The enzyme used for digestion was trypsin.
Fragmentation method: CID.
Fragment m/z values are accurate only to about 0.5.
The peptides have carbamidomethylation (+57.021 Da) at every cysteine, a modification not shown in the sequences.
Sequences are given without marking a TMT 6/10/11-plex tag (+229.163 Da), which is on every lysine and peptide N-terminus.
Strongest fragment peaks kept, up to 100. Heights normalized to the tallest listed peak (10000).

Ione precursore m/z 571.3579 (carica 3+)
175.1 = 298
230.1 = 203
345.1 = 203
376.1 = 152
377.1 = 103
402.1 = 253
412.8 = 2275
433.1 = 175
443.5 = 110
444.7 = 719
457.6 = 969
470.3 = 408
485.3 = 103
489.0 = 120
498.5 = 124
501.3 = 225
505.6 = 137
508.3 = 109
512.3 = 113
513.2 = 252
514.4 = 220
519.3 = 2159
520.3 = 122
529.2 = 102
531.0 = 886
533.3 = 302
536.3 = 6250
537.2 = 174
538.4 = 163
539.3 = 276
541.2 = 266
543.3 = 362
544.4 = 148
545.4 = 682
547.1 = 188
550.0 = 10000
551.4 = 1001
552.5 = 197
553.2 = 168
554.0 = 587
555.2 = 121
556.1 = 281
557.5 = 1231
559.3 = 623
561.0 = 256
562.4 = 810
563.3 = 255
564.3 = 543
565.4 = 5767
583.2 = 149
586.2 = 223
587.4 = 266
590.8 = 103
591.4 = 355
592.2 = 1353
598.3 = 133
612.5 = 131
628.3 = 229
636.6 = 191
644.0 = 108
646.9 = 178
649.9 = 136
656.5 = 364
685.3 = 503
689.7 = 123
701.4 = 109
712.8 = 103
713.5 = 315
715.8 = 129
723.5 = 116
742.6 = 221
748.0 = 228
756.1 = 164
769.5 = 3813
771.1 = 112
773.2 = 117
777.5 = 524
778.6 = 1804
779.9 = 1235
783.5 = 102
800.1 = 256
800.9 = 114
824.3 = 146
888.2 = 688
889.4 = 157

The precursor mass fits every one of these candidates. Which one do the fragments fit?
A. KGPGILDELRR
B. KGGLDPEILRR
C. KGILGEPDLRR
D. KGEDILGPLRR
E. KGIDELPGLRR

Answer D: KGEDILGPLRR. b and y ions that find a matching peak: 9 for A, 9 for B, 9 for C, 16 for D and 9 for E.

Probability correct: 99%
Peak identities: parent-H2O+++ at 565.4, b10++ at 769.5, y7++ at 412.8, y8++ at 470.3, y1 at 175.1, y4 at 541.2, b1 at 587.4, b5++ at 501.3